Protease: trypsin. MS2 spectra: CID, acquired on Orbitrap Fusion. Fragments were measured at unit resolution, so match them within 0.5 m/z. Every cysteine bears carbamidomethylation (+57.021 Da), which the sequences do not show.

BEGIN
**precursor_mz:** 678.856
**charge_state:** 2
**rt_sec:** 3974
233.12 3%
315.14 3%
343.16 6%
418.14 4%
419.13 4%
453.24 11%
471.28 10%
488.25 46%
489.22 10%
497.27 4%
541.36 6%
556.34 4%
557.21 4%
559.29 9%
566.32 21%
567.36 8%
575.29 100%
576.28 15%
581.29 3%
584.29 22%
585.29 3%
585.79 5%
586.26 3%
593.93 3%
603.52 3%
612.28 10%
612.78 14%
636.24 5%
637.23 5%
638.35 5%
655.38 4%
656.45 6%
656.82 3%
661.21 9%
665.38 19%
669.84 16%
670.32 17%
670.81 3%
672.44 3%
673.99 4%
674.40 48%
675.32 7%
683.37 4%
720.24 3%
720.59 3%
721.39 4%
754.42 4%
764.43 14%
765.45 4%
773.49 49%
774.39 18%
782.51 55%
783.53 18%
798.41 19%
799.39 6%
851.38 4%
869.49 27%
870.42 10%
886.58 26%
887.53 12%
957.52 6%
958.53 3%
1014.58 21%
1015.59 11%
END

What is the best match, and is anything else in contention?
- GEGVGALVVSPSER: confident

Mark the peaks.
315.14,a4
343.16,b4
453.24,b6-H2O
471.28,b6
488.25,y4
489.22,y4 13C
556.34,a7
566.32,b7-H2O
567.36,b7-H2O 13C
575.29,y5
576.28,y5 13C
584.29,b7
585.29,b7 13C
655.38,a8
656.45,y6-H2O
665.38,b8-H2O
669.84,p-H2O^2
674.40,y6
675.32,y6 13C
683.37,b8
764.43,b9-H2O
765.45,b9-H2O 13C
773.49,y7
774.39,y7 13C
782.51,b9
783.53,b9 13C
869.49,b10
870.42,b10 13C
886.58,y8
887.53,y8 13C
957.52,y9
958.53,y9 13C
1014.58,y10
1015.59,y10 13C

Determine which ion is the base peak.
The ion at m/z 575.29 is y5, corresponding to the last 5 residues (SPSER), charge 1+.

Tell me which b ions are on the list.
b4, b6, b7, b8, b9 and b10.

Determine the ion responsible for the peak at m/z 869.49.
The signal at m/z 869.49 is annotated b10: the first 10 residues (GEGVGALVVS), charge 1+.